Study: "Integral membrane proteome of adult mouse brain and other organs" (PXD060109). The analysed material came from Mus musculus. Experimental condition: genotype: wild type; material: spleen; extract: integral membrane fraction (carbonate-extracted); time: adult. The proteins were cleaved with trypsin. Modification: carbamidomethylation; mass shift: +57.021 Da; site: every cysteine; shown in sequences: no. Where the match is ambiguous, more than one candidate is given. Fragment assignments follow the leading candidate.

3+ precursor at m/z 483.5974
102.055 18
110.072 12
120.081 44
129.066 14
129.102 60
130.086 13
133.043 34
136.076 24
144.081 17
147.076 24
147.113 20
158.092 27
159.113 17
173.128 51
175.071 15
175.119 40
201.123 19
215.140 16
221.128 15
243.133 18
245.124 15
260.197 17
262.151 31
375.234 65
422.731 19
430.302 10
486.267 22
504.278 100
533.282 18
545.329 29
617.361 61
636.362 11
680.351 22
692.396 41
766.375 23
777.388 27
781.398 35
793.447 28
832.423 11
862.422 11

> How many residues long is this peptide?
It has 12 residues.

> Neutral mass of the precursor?
1447.770 Da, calculated as (m/z − 1.00728) × 3.

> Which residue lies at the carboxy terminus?
R, that is, arginine.

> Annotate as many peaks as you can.
y1 +R at 175.119; y2 +S at 262.151; y3 +I at 375.234; y4 +E at 504.278; y5 +L at 617.361; y6 +C at 777.388; b7 at 832.423; y1-NH3 at 158.092; y2-NH3 at 245.124; y4-H2O at 486.267; Imm-E at 102.055; Imm-C(cam) at 133.043

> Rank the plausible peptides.
VKLETTCLEISR [very strong, 98%]
Looks chimeric with: SSTFDAVLK (2+, m/z 484.26): y1 at 147.113; b2 at 175.071; y2 at 260.197; y4 at 430.302; y5 at 545.329; y6 at 692.396; y7 at 793.447